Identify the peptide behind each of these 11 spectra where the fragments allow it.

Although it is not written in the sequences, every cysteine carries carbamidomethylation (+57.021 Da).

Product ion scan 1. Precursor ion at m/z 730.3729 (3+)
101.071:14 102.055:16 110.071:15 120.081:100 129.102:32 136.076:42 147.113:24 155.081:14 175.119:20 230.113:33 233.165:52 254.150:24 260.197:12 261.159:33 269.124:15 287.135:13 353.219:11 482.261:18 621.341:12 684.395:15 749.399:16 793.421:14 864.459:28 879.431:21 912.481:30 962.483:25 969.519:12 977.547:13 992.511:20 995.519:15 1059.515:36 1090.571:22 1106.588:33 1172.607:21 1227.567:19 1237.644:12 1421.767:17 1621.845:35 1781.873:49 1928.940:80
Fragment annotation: y1 147.11 | y2 260.20 | y11 1237.64 | y13 1421.77 | y15 1621.85 | y16 1781.87 | y17 1928.94 | b2 261.16 | y1-18 129.10 | a2 233.17 | imm. Q 101.07 | imm. E 102.06 | imm. F 120.08 | imm. Y 136.08
Possible identities:
#1 FLFCAEALYKAQAETGEIK (90%)
Formula: C100H153N23O30S; Matched intensity: 50%

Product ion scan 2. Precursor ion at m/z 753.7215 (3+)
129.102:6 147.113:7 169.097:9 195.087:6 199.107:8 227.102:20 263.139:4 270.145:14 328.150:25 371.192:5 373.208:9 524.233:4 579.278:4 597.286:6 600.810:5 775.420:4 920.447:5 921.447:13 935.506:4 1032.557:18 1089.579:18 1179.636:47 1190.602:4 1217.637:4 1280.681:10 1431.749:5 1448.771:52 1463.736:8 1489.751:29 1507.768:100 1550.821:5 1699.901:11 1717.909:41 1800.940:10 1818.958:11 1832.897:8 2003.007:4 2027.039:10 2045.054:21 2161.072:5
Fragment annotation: y1 147.11 | y10 1179.64 | y11 1280.68 | y13 1448.77 | y14(2+) 775.42 | y16 1717.91 | y17 1818.96 | y19 2045.05 | y1-18 129.10 | y13-17 1431.75 | y16-18 1699.90 | y17-18 1800.94 | y19-18 2027.04 | b5-18 524.23 | int(PA) 169.10 | int(TP) 199.11 | int(PE) 227.10 | int(TPA) 270.15 | int(TPE) 328.15 | int(TPAT) 371.19 | int(PETPAT) 597.29
Possible identities:
#1 [+42.0106]-ATPETPATPATPTENHEIVLK (90%)
Formula: C99H159N25O35; Matched intensity: 56%

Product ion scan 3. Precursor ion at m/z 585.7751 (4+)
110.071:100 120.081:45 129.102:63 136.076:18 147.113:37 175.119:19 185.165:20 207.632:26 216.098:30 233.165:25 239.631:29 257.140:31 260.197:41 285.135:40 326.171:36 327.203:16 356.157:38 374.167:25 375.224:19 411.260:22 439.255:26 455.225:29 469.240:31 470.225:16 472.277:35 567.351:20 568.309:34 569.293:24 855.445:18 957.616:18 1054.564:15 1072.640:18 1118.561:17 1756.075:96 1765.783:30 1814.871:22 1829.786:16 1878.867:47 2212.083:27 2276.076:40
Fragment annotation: y1 175.12 | y3(2+) 239.63 | y14 1829.79 | b2 285.14 | y3-64(2+) 207.63 | y9-64 1118.56 | y14-64 1765.78 | y15-64 1878.87 | a2 257.14 | imm. H 110.07 | imm. F 120.08
Possible identities:
#1 HFILDECDKM[+15.9949]LESLDM[+15.9949]RR (60%)
#2 something unlisted (40%)

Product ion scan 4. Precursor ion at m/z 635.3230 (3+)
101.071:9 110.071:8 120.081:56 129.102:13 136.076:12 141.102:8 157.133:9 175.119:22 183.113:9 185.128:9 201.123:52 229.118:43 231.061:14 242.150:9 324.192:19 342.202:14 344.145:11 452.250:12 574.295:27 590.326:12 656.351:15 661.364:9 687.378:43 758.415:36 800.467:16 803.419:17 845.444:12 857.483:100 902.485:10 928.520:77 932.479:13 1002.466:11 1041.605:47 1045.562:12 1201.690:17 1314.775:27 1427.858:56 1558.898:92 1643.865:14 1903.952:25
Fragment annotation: y7 1002.47 | b6 656.35 | b7 803.42 | b8 902.49 | y1-18 129.10 | prec 1903.95 | imm. F 120.08
Possible identities:
#1 RPPSAFFVFM[+15.9949]EEFRK (60%)
#2 something unlisted (40%)

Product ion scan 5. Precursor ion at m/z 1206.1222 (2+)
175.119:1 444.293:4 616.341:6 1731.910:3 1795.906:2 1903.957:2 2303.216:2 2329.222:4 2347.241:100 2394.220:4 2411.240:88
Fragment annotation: y1 175.12 | y4 444.29 | y6 616.34 | b15 1795.91 | b15-64 1731.91 | b17-64 1903.96 | prec 2411.24
Possible identities:
#1 RM[+15.9949]PTFFETFPVVLVDGDGIVR (60%)
#2 something unlisted (40%)

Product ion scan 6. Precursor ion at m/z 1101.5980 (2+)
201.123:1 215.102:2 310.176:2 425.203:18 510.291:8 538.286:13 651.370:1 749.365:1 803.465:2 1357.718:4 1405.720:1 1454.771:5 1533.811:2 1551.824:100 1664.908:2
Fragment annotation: y7 749.37 | y13 1357.72 | y14 1454.77 | y15 1551.82 | y16 1664.91 | b3 310.18 | b4 425.20 | b5 538.29 | b6 651.37 | y15-18 1533.81 | a5 510.29 | int(SI) 201.12 | int(VD) 215.10
Possible identities:
#1 [-17.0265]-QVVDIIPPGPELLVSEGESIK (90%)
Formula: C100H164N22O33; Matched intensity: 98%

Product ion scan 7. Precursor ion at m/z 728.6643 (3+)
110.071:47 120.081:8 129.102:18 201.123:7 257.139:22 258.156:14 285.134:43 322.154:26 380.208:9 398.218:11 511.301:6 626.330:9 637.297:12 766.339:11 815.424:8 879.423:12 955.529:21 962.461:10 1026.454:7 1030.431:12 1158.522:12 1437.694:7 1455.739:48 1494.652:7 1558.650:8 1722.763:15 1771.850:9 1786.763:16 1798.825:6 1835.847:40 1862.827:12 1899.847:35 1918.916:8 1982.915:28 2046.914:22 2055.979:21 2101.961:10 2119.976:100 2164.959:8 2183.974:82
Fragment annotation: y2 322.15 | y5 637.30 | y6 766.34 | y7 879.42 | y8 1026.45 | y12 1558.65 | y14 1786.76 | y15 1899.85 | y16 2046.91 | b2 285.13 | b3 398.22 | b4 511.30 | b5 626.33 | b8 1030.43 | b9 1158.52 | b15 1862.83 | y2-64 258.16 | y7-64 815.42 | y8-64 962.46 | y12-64 1494.65 | y14-64 1722.76 | y15-64 1835.85 | y16-64 1982.92 | b3-18 380.21 | b15-64 1798.83 | a2 257.14 | prec 2183.97 | int(SL) 201.12 | imm. H 110.07 | imm. F 120.08
Possible identities:
#1 HFILDECDKM[+15.9949]LESLDM[+15.9949]R (99%)
Formula: C91H146N24O32S3; Matched intensity: 69%

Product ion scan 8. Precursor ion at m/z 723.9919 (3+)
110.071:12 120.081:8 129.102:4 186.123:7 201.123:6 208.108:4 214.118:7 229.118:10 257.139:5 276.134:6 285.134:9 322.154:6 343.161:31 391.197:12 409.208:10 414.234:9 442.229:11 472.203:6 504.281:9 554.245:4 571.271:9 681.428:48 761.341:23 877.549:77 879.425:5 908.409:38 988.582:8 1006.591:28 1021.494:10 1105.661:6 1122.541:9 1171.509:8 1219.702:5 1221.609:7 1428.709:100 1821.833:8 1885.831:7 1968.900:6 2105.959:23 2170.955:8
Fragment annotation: y2 322.15 | y7 879.43 | y15 1885.83 | b2 285.13 | y15-64 1821.83 | y16-64 1968.90 | a2 257.14 | imm. H 110.07 | imm. F 120.08
Possible identities:
#1 HFVLDECDKM[+15.9949]LESLDM[+15.9949]R (60%)
#2 something unlisted (40%)

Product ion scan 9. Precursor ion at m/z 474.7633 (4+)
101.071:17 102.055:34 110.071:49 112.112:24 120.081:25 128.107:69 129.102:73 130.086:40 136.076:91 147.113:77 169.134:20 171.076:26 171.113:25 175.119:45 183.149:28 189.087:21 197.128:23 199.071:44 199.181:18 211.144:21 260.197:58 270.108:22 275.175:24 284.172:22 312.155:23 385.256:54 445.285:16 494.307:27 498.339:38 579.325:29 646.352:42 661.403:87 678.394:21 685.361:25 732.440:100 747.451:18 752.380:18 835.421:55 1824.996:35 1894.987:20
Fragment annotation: y1 147.11 | y6 685.36 | y16 1825.00 | y1-18 129.10 | y1-17 130.09 | int(PDV) 312.16 | int(PIRPD) 579.33 | int(PIRPDV) 678.39 | imm. H 110.07 | imm. Y 136.08
Possible identities:
#1 APIRPDVVTYVHSNISK (60%)
#2 something unlisted (40%)

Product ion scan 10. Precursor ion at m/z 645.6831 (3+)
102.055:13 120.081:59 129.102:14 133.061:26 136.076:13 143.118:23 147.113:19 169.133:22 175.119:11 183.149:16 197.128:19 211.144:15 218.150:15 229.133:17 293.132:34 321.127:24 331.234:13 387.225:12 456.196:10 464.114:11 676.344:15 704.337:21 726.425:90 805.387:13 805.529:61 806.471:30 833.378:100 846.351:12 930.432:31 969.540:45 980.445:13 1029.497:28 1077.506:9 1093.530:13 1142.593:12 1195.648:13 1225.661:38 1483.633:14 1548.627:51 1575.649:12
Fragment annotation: y1 175.12 | y6 726.43 | y11 1195.65 | imm. E 102.06
Possible identities:
#1 TWLEPLPDGSLPNINIR (60%)
#2 something unlisted (40%)

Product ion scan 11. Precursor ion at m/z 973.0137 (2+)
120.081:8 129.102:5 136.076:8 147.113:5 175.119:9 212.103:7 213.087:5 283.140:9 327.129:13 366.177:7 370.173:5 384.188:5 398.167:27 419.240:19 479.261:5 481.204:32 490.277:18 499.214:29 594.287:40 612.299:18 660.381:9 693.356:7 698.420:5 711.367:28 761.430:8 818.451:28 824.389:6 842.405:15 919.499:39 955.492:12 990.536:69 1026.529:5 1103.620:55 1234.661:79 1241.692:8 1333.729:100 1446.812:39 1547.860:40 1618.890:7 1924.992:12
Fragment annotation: y1 175.12 | y3 419.24 | y4 490.28 | y6 660.38 | y7 761.43 | y8 818.45 | y9 919.50 | y10 990.54 | y11 1103.62 | y12 1234.66 | y13 1333.73 | y14 1446.81 | y15 1547.86 | y16 1618.89 | b2 213.09 | b3 327.13 | b4 398.17 | b5 499.21 | b6 612.30 | b7 711.37 | b8 842.41 | b9 955.49 | b10 1026.53 | b5-18 481.20 | b6-18 594.29 | b7-18 693.36 | b8-18 824.39 | a4 370.17 | int(PN) 212.10 | int(PNA) 283.14 | int(PNAT) 384.19 | imm. F 120.08
Possible identities:
#1 DPNATIVMLATGTGIAPFR (99%)
Formula: C86H141N23O26S; Matched intensity: 93%

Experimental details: The material is from Nicotiana benthamiana. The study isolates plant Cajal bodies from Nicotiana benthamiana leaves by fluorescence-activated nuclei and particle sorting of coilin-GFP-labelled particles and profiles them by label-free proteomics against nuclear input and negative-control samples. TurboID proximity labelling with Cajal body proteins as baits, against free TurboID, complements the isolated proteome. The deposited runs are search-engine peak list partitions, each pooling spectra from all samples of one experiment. Digested with trypsin. Multiply charged fragments may be listed at their singly charged m/z, since the data were charge-deconvoluted.